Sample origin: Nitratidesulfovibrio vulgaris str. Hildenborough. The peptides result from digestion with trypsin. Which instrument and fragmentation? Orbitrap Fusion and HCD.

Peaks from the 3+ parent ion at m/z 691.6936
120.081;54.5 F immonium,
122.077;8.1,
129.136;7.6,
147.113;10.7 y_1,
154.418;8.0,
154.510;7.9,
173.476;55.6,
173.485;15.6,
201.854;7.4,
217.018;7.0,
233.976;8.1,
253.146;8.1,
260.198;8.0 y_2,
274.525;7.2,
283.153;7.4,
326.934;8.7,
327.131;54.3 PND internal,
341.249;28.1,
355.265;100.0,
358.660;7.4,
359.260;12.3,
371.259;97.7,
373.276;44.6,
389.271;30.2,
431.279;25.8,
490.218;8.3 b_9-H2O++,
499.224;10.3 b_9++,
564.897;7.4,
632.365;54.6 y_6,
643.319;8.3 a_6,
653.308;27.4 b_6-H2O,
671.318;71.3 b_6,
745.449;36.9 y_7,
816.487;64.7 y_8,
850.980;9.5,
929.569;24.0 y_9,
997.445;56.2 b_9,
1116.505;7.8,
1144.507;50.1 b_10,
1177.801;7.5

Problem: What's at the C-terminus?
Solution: K, that is, lysine.

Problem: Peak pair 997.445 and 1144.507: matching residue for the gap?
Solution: A difference of 147.062 is observed; it matches phenylalanine (F), residue mass 147.068.

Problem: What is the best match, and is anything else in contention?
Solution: HGIDFTPNDFIAIGTDVLK
Reliability: high, 99%

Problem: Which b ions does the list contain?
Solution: b6, b9 and b10.

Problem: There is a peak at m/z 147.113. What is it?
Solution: m/z 147.113 corresponds to y_1, i.e. the last residue (K), charge 1+.

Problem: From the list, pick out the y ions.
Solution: y1, y2, y6, y7, y8 and y9.